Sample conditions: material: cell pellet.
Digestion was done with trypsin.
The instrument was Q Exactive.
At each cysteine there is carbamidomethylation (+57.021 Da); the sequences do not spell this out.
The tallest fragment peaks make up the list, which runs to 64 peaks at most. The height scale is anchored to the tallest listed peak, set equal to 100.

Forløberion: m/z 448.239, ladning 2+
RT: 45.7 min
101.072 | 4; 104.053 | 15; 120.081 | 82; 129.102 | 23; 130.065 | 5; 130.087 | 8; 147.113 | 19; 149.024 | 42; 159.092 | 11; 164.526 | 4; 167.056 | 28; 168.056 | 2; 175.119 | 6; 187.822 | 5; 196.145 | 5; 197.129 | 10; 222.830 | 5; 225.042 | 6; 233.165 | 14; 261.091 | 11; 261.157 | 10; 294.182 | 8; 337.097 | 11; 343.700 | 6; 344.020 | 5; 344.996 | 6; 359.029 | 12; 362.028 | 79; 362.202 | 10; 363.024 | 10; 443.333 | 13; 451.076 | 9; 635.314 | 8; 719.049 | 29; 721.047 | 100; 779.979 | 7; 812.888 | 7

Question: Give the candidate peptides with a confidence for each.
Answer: LFWSTGGK
Chance of being right: 0.98

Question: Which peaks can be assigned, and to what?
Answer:
Imm-F: 120.081
y1-H2O+: 129.102
y1+: 147.113
a2+: 233.165
Imm-W: 159.092
b2+: 261.157
y4+: 362.202
y1-NH3+: 130.087
b5+: 635.314

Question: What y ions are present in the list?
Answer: y1 and y4.